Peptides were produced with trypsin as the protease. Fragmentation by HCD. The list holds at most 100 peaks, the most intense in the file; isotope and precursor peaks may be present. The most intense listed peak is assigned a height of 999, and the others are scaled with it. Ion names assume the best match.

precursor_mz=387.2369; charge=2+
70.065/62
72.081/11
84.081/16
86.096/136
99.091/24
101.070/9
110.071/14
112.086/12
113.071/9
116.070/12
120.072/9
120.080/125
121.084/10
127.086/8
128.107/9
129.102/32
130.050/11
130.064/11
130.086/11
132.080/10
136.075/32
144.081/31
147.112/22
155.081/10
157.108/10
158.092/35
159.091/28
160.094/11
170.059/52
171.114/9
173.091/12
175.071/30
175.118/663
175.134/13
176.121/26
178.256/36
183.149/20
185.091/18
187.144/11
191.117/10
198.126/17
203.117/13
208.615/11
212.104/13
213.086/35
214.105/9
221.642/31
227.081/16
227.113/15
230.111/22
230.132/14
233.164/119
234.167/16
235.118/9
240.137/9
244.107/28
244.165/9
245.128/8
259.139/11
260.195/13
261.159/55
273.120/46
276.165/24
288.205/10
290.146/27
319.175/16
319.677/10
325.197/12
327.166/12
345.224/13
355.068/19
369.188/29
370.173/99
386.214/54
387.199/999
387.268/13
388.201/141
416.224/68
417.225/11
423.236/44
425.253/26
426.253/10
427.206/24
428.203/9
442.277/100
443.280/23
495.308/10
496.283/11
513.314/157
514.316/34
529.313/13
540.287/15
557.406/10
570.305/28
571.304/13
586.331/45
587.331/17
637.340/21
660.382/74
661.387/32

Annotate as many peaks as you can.
| m/z | ion |
|---|---|
| 175.118 | y(1)+ |
| 513.314 | y(5)+ |
| 86.096 | imm(L/I) |
| 120.080 | imm(F) |
| 233.164 | a(2)+ |
| 442.277 | y(4)+ |
| 660.382 | y(6)+ |
| 70.065 | imm(P) |
| 261.159 | b(2)+ |
| 158.092 | y(1)-NH3+ |
| 514.316 | y(5)+ isotope |
| 661.387 | y(6)+ isotope |
| 221.642 | y(4)++ |
| 176.121 | y(1)+ isotope |
| 425.253 | y(4)-NH3+ |
| 443.280 | y(4)+ isotope |
| 234.167 | a(2)+ isotope |
| 345.224 | y(3)+ |
| 112.086 | imm(R-NH3) |
| 496.283 | y(5)-NH3+ |
| 426.253 | y(4)-NH3+ isotope |
| 288.205 | y(2)+ |
| 121.084 | imm(F) isotope |
| 157.108 | y(1)-H2O+ |
| 155.081 | int PG |
| 171.114 | int GL |
| 127.086 | int PG-CO |

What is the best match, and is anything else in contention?
IFAPGLR
Estimated probability: 0.99

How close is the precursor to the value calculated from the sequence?
Expected m/z 387.2371; deviation -0.4 ppm.

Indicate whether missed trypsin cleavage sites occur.
Missed cleavages: none.

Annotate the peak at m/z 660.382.
The peak at m/z 660.382 is the ion y(6)+, which here means the last 6 residues (FAPGLR), charge 1+.

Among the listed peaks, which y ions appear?
y1, y2, y3, y4, y5 and y6.